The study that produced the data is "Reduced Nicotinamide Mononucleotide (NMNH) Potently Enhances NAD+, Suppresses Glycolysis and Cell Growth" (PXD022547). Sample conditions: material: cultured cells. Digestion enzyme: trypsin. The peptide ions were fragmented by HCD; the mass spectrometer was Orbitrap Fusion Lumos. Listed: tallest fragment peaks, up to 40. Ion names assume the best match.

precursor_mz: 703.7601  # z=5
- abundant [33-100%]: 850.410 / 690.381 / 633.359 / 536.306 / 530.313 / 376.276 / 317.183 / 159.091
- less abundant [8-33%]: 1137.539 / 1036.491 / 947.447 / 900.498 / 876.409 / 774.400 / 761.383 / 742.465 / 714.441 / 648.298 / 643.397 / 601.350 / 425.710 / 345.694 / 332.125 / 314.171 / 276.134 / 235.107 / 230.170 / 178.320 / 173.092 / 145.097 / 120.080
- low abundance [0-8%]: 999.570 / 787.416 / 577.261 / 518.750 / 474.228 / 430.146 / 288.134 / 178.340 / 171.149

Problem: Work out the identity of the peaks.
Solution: y1 +K(tmt) = 376.276, y2 +C(cam) = 536.306, y3 +P = 633.359, y3^2+ = 317.183, y4 +G = 690.381, y4^2+ = 345.694, y5 +C(cam) = 850.410, y5^2+ = 425.710, y6 +W = 1036.491, y6^2+ = 518.750, y7 +T = 1137.539, b2 +TA = 173.092, b5 +FQE = 577.261, b6 +A = 648.298, b7 +L = 761.383, b8 +D = 876.409, b9 +A = 947.447, b13^2+ = 774.400, a2 = 145.097, FS internal = 235.107, FQ internal = 276.134, TW internal = 288.134, EAL internal = 314.171, GDK(tmt) internal = 530.313, AGDK(tmt) internal = 601.350, GDK(tmt)L internal = 643.397, immonium F = 120.080, immonium W = 159.091, whole tag = 230.170

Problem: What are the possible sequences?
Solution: TAFQEALDAAGDK(tmt)LVVVDFSATWC(cam)GPC(cam)K(tmt), very strong, 99%

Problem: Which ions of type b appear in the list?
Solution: b2, b5, b6, b7, b8, b9 and b13.

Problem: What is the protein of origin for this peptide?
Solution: Thioredoxin (TXN, P10599), residues 9 to 36.

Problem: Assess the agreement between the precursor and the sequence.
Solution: Calculated m/z 703.7608 implies an error of -1.0 ppm.

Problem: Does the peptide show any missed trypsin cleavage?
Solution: The missed-cleavage count is 1, with no cut after K13.